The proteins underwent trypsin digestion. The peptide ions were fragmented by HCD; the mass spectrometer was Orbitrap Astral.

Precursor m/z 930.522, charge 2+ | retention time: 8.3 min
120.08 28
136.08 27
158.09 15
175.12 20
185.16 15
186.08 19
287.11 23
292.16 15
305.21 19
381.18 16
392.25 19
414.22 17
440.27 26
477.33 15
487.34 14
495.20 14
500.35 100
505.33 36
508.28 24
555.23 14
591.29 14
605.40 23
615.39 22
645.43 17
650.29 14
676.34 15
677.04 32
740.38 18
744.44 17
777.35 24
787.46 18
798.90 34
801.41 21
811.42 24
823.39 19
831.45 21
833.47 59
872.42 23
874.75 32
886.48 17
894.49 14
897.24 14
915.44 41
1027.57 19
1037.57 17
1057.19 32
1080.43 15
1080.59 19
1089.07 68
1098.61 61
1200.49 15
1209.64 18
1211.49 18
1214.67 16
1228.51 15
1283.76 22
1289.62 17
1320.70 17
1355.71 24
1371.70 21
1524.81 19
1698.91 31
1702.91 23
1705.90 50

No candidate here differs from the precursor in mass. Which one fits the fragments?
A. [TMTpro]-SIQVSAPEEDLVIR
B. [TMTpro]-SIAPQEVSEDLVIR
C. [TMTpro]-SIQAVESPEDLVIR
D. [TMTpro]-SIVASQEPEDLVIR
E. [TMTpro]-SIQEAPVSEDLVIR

[TMTpro]-SIQEAPVSEDLVIR, listed as E.

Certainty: 0.99
Fragment assignments: {"y1-17": 158.09, "y1": 175.12, "tag ion": 305.21, "b1": 392.25, "a2": 477.33, "y4": 500.35, "b2": 505.33, "a3": 605.40, "y5": 615.39, "y7": 831.45, "b5": 833.47, "y9": 1027.57, "y10-18": 1080.59, "y10": 1098.61, "y11-18": 1209.64, "y12": 1355.71}